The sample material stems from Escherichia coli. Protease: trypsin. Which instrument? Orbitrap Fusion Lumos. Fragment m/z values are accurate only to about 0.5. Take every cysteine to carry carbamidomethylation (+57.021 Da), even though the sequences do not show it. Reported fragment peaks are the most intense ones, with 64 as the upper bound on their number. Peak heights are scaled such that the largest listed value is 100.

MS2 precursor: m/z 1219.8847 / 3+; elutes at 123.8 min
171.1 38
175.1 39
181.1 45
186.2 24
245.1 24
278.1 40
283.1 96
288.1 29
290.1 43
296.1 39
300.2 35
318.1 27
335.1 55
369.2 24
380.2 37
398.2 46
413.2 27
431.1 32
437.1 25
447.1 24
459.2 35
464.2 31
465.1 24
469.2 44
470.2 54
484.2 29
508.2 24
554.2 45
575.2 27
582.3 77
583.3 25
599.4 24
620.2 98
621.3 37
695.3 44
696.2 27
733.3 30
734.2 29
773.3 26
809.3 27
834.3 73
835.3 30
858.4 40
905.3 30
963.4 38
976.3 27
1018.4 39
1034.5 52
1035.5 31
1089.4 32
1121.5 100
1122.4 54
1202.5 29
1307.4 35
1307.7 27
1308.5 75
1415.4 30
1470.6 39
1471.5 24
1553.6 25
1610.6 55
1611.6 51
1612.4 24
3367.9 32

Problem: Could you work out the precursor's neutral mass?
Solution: Subtract 1.00728 from the m/z and multiply the result by 3: 3656.632 Da.

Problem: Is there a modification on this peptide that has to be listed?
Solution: Yes, the peptide is modified: oxidation on M19.

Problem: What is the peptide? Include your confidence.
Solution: AFCEPGKDAILYCPPTYGM(ox)YSVSAETIGVECR
Estimated probability: 0.99

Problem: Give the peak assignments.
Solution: 175.1 [y1], 318.1 [y2-17], 335.1 [y2], 447.1 [y3-17], 464.2 [y3], 508.2 [b4], 620.2 [y5], 621.3 [y5+i], 733.3 [y6], 773.3 [b7-17], 809.3 [y14^2], 834.3 [y7], 835.3 [y7+i], 905.3 [b8], 963.4 [y8], 976.3 [b9], 1018.4 [y18^2], 1034.5 [y9], 1035.5 [y9+i], 1089.4 [b10], 1121.5 [y10], 1122.4 [y10+i], 1202.5 [b11], 1307.7 [y12], 1470.6 [y13], 1471.5 [y13+i]

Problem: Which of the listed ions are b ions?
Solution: b4, b8, b9, b10 and b11.

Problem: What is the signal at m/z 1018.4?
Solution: The signal at m/z 1018.4 is annotated y18^2: the last 18 residues (PTYGMYSVSAETIGVECR), charge 2+.